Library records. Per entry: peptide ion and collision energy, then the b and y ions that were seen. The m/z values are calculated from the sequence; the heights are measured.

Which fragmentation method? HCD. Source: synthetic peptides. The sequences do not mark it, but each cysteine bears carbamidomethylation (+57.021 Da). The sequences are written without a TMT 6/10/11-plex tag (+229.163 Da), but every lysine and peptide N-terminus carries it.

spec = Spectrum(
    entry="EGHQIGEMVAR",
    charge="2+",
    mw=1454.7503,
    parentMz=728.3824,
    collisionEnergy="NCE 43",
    mass_to_charge=[175.119, 246.156, 345.224, 359.213, 397.722, 416.234, 426.232, 476.265, 490.754, 553.293, 556.274, 605.308, 662.329, 681.352, 775.413, 794.436, 851.457, 903.472, 980.500, 1040.531, 1097.552, 1111.540],
    ab=[100, 16, 9, 56, 27, 40, 48, 49, 79, 77, 10, 5, 29, 61, 26, 16, 10, 25, 23, 10, 39, 8],
    ann=["y1", "y2", "y3", "b1", "b5²⁺", "b2", "b6²⁺", "y4", "b7²⁺", "b3", "b8²⁺", "y5", "y6", "b4", "y7", "b5", "b6", "y8", "b7", "y9", "y10", "b8"]
)

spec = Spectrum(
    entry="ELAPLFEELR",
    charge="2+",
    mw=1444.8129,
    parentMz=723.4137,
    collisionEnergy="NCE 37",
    mass_to_charge=[175.119, 288.203, 359.213, 417.246, 452.250, 472.297, 543.334, 546.288, 640.387, 693.357, 753.471, 806.441, 900.539, 903.493, 974.531, 1029.582, 1087.615, 1158.624, 1271.708],
    ab=[57, 85, 74, 23, 1, 62, 100, 5, 8, 7, 55, 4, 19, 49, 27, 19, 34, 23, 7],
    ann=["y1", "y2", "b1", "y3", "y7²⁺", "b2", "b3", "y4", "b4", "y5", "b5", "y6", "b6", "y7", "y8", "b7", "y9", "b8", "b9"]
)

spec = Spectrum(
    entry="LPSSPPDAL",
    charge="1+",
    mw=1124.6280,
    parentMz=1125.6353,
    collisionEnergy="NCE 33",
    mass_to_charge=[343.254, 415.219, 440.307, 512.271, 527.339, 599.304, 614.371, 711.424, 783.388, 923.504, 994.541],
    ab=[63, 10, 5, 100, 17, 9, 46, 1, 25, 23, 6],
    ann=["b1", "y4", "b2", "y5", "b3", "y6", "b4", "b5", "y8", "b7", "b8"]
)

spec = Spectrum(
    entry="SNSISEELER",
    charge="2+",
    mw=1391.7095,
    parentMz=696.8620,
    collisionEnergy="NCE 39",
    mass_to_charge=[175.119, 304.162, 317.202, 417.246, 431.245, 518.277, 546.288, 631.361, 675.331, 718.393, 762.363, 847.436, 875.447, 962.479, 976.478, 1076.522, 1089.562, 1218.605],
    ab=[100, 8, 18, 33, 16, 40, 24, 34, 4, 22, 17, 40, 8, 8, 47, 10, 9, 15],
    ann=["y1", "y2", "b1", "y3", "b2", "b3", "y4", "b4", "y5", "b5", "y6", "b6", "y7", "y8", "b7", "y9", "b8", "b9"]
)

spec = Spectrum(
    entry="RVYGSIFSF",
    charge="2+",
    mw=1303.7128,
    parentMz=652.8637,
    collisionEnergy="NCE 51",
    mass_to_charge=[166.086, 253.118, 353.216, 386.271, 396.732, 485.340, 648.403, 705.424, 792.457, 905.541],
    ab=[100, 32, 19, 59, 23, 9, 12, 26, 32, 2],
    ann=["y1", "y2", "b4²⁺", "b1", "b5²⁺", "b2", "b3", "b4", "b5", "b6"]
)

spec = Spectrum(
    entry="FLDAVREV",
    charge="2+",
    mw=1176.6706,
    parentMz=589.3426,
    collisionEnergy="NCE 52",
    mass_to_charge=[118.086, 247.129, 377.239, 401.227, 403.230, 490.323, 502.298, 573.336, 605.350, 676.387, 688.362, 775.455, 801.446],
    ab=[5, 2, 45, 1, 11, 16, 3, 20, 100, 19, 2, 2, 1],
    ann=["y1", "y2", "b1", "y7²⁺", "y3", "b2", "y4", "y5", "b3", "b4", "y6", "b5", "y7"]
)

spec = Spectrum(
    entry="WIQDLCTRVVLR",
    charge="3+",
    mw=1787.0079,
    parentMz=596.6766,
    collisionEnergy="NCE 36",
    mass_to_charge=[175.119, 288.203, 321.724, 372.248, 387.271, 416.250, 452.263, 486.340, 508.805, 529.334, 630.348, 651.845, 657.392, 686.890, 701.379, 750.913, 772.419, 807.455, 885.503, 1016.603, 1045.534],
    ab=[39, 3, 2, 5, 4, 15, 1, 10, 100, 18, 6, 6, 8, 14, 10, 17, 65, 19, 8, 2, 1],
    ann=["y1", "y2", "y5²⁺", "y6²⁺", "y3", "b1", "y7²⁺", "y4", "y8²⁺", "b2", "y10²⁺", "b8²⁺", "b3", "y11²⁺", "b9²⁺", "b10²⁺", "b4", "b11²⁺", "b5", "y8", "b6"]
)